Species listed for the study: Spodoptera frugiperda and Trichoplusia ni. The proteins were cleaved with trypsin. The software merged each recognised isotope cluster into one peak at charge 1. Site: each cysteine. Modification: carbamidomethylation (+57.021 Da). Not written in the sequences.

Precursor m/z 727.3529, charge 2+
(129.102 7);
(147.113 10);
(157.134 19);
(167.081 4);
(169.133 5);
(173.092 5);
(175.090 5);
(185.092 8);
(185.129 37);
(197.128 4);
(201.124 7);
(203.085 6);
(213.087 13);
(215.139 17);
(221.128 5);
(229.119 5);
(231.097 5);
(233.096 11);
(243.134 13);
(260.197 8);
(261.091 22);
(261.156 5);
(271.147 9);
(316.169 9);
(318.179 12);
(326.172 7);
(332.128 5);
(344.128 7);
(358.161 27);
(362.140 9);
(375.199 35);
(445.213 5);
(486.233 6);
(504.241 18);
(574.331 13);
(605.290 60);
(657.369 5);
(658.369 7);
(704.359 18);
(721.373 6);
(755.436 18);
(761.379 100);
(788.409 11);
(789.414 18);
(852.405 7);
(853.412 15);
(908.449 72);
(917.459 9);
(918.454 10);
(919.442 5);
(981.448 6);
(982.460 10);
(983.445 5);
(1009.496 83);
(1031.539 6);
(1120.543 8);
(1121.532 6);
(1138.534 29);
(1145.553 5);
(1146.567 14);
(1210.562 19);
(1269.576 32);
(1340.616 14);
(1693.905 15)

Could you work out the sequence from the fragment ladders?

The precursor has m/z 727.3529 and charge 2+, which gives a neutral mass of 1452.691 Da.

The y series goes from the C-terminus, and its starting value is water plus a proton (19.018):
y1 147.113: +128.095 = K
y? 261.156: +114.043 = possibly N, or G + G
y? 318.179: +57.023 = G
y? 375.199: +57.020 = G
y? 504.241: +129.042 = E
y? 605.290: +101.049 = T
y? 704.359: +99.069 = V
y? 761.379: +57.020 = G
y? 908.449: +147.070 = F
y? 1009.496: +101.047 = T
y? 1138.534: +129.038 = E
y? 1269.576: +131.042 = M
y? 1340.616: +71.040 = A
Delta (MH+ - last y): 113.08 = L/I

Reading from the N-terminal end, the b series starts at a proton (1.007):
b2 185.129: +184.122 = possibly A + L/I (order not shown)
b3 316.169: +131.040 = M
b4 445.213: +129.044 = E

So far the sequence reads LAMETFGVTEGG[114.043 Da]K, with masses in place of the unread parts. Mass does not tell L from I, so L stands for either.

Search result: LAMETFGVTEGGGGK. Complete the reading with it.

Gap 114.043 -> GG (114.043)
Calculated mass 1452.692 Da; observed 1452.691 Da.

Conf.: 99%
Peaks accounted for:
* 147.113 = y1
* 261.156 = y3
* 318.179 = y4
* 375.199 = y5
* 504.241 = y6
* 605.290 = y7
* 704.359 = y8
* 761.379 = y9
* 908.449 = y10
* 1009.496 = y11
* 1138.534 = y12
* 1269.576 = y13
* 1340.616 = y14
* 185.129 = b2
* 316.169 = b3
* 445.213 = b4
* 129.102 = y1-H2O
* 486.233 = y6-H2O
* 157.134 = a2
* 175.090 = internal AM-CO
* 201.124 = internal VT
* 203.085 = internal AM
* 213.087 = internal ET-H2O
* 231.097 = internal ET
* 233.096 = internal ME-CO
* 261.091 = internal ME
* 332.128 = internal AME
* 344.128 = internal MET-H2O
* 362.140 = internal MET